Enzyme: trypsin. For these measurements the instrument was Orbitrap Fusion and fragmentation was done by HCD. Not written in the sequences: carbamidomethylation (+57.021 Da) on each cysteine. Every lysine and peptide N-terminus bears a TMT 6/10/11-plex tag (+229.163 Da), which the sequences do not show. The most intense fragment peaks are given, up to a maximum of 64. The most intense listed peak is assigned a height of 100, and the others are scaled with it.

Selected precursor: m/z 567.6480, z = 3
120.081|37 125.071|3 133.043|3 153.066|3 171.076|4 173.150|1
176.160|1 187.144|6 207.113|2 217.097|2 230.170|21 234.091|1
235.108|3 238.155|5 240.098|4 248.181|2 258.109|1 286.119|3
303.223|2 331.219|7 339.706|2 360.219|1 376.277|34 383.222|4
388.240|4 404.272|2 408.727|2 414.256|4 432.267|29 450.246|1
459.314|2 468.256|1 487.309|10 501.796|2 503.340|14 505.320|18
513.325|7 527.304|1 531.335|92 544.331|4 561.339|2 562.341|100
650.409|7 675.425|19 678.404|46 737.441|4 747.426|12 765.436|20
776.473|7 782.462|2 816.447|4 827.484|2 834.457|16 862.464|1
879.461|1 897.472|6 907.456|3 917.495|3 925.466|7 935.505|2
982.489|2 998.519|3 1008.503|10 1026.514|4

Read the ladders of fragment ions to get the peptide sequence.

Precursor: m/z 567.6480; charge: 3+; neutral mass: 1699.922 Da.

y ladder, read from the C-terminal end, beginning with water plus a proton (19.018):
y1 376.277: +357.259 = K(+229.16)
y2 505.320: +129.043 = E
y3 562.341: +57.021 = G
y4 675.425: +113.084 = L/I
y5 776.473: +101.048 = T
Taking the last y ion from MH+ leaves 924.46 = a gap that this step does not resolve

b ions, from the N-terminus, starting at a proton (1.007):
b1 331.219: +330.212 = T with the terminal +229.16
b2 432.267: +101.048 = T
b3 531.335: +99.068 = V
b4 678.404: +147.069 = F
b5 765.436: +87.032 = S
b6 925.466: +160.030 = C(+57.02)
b7 1026.514: +101.048 = T

The matched sequence, TTVFSCTLGEK, has a theoretical mass of 1699.922 Da. The steps do not tell L from I, so the letters chosen there are not shown by the ladders.

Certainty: confident, 99%
Peaks accounted for: 120.081 is imm. F; 133.043 is imm. C(cam); 207.113 is internal FS-28; 217.097 is internal FS-18; 230.170 is cleaved tag; 235.108 is internal FS; 303.223 is a1; 331.219 is b1; 376.277 is y1; 404.272 is a2; 414.256 is b2-18; 432.267 is b2; 487.309 is y2-18; 503.340 is a3; 505.320 is y2; 513.325 is b3-18; 531.335 is b3; 544.331 is y3-18; 562.341 is y3; 650.409 is a4; 675.425 is y4; 678.404 is b4; 737.441 is a5; 747.426 is b5-18; 765.436 is b5; 776.473 is y5; 897.472 is a6; 907.456 is b6-18; 925.466 is b6; 998.519 is a7; 1008.503 is b7-18; 1026.514 is b7